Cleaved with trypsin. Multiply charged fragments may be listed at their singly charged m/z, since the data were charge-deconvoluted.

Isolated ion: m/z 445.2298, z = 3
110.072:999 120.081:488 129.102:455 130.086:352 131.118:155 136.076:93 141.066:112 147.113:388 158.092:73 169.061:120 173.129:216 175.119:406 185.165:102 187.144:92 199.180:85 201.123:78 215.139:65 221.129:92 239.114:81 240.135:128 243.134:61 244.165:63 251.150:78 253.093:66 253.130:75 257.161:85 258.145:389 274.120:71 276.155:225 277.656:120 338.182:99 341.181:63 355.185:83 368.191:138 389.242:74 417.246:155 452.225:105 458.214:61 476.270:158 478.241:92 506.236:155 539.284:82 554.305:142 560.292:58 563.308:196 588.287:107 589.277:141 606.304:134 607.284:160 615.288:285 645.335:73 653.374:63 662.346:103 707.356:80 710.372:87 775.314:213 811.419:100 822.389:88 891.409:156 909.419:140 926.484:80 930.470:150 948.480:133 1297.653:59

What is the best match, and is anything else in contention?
{"QGSIHTFSSIEK": "99%"}

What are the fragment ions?
110.072: immonium H
120.081: immonium F
129.102: y1-18
130.086: y1-17
147.113: y1
158.092: a2
169.061: b2-17
173.129: int SI-28
201.123: int SI
215.139: int IE-28
239.114: int HT
243.134: int IE
251.150: int IH
253.130: b5-18(2+)
258.145: y2-18
276.155: y2
338.182: int SIH
368.191: b4-18
389.242: y3
476.270: y4
506.236: b5-17
563.308: y5
606.304: b6-18
607.284: b6-17
710.372: y6
811.419: y7
930.470: y8-18
948.480: y8